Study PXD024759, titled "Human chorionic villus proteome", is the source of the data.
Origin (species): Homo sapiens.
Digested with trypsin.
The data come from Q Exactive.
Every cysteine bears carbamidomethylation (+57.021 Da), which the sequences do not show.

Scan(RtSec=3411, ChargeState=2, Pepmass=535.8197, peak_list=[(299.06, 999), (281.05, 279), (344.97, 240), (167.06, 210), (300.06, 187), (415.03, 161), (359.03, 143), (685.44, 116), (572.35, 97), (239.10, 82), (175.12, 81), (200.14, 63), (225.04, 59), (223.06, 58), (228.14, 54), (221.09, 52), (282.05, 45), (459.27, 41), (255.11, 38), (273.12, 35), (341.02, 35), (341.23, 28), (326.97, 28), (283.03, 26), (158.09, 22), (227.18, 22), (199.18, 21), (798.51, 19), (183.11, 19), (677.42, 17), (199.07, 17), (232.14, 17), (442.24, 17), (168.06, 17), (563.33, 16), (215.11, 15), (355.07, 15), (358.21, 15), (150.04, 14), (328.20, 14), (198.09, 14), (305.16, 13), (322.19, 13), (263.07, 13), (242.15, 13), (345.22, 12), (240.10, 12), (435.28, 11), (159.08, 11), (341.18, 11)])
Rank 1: GTNIILNIGR (99%)
Mods: none
Theoretical neutral mass: 1069.6244 Da
Error: +0.4 ppm
Share of listed intensity explained: 15%
Bonds covered: 8 of 9
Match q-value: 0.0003
Protein's organism: Homo sapiens
Observed mass: 1069.625 Da
Residues the ladder does not order: G1-T2
Peaks accounted for: {"158.09": "y1-17", "159.08": "b2", "175.12": "y1", "215.11": "y2-17", "232.14": "y2", "255.11": "b3-18", "273.12": "b3", "328.20": "y3-17", "345.22": "y3", "442.24": "y4-17", "459.27": "y4", "572.35": "y5", "685.44": "y6", "798.51": "y7"}